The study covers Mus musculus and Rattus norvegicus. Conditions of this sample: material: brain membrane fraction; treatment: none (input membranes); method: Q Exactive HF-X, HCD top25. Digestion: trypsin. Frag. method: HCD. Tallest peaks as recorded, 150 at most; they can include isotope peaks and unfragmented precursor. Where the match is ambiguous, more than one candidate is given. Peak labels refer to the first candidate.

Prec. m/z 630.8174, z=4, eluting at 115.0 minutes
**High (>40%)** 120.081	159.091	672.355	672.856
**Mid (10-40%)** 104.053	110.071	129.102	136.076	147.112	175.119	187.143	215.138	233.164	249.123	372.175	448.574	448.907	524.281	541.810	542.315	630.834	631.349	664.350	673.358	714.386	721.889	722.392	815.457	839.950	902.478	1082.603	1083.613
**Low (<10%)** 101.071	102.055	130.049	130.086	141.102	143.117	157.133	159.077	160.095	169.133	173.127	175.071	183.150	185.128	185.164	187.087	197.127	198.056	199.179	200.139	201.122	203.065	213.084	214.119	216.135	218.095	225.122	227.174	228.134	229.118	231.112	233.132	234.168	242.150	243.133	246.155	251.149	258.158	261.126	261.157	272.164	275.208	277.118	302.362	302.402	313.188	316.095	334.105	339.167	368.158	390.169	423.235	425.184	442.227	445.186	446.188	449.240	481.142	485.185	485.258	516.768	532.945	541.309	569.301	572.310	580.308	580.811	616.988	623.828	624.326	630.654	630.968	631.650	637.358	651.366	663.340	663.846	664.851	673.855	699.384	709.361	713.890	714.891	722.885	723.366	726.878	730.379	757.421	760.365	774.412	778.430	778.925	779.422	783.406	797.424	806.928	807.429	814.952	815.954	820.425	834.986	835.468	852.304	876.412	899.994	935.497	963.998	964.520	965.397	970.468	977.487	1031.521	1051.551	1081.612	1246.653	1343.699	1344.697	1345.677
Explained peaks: y1 (175.12) | y3 (423.24) | y4 (524.28) | y5 (637.36) | y6 (774.41) | y7 (902.48) | y8 (1031.52) | y9²⁺ (580.31) | y10 (1246.65) | y10²⁺ (623.83) | y11 (1343.70) | y11²⁺ (672.36) | y11³⁺ (448.57) | y12²⁺ (721.89) | y13²⁺ (778.43) | y14²⁺ (834.99) | y16²⁺ (964.00) | b2 (203.07) | b3 (334.11) | b4 (481.14) | b7 (852.30) | b8 (965.40) | y2-H2O (258.16) | y11-H2O²⁺ (663.34) | y11-NH3²⁺ (663.85) | b3-H2O (316.10) | a2 (175.07) | internal-PSK (313.19) | internal-IEE (372.18) | internal-M(ox)IE (390.17) | internal-PSKE (442.23) | internal-IEEL (485.26) | immonium Q (101.07) | immonium E (102.06) | immonium M (104.05) | immonium H (110.07) | immonium F (120.08) | y11³⁺ iso1 (448.91) | y11³⁺ iso2 (449.24) | y9²⁺ iso1 (580.81) | y10²⁺ iso1 (624.33) | y11-NH3²⁺ iso1 (664.35) | y11-NH3²⁺ iso2 (664.85) | y11²⁺ iso1 (672.86) | y11²⁺ iso2 (673.36) | y11²⁺ iso3 (673.86) | y12²⁺ iso1 (722.39) | y12²⁺ iso2 (722.89) | y13²⁺ iso1 (778.93) | y13²⁺ iso2 (779.42) | y11 iso1 (1344.70)
Putative peptide: DSMM(ox)IEELLVPSKEQHLTFTR - probable; else DSM(ox)MIEELLVPSKEQHLTFTR - outside chance
These differ only in where the modification sits.
PTMs: oxidation on M4 | Formula: C109H178N28O36S2 | Calculated monoisotopic mass: 2519.2400 Da | Precursor mass error: +0.2 ppm | Explained intensity: 46% | Neutral mass: 2519.240 Da | Order taken from the database: D1-S2, F19-T20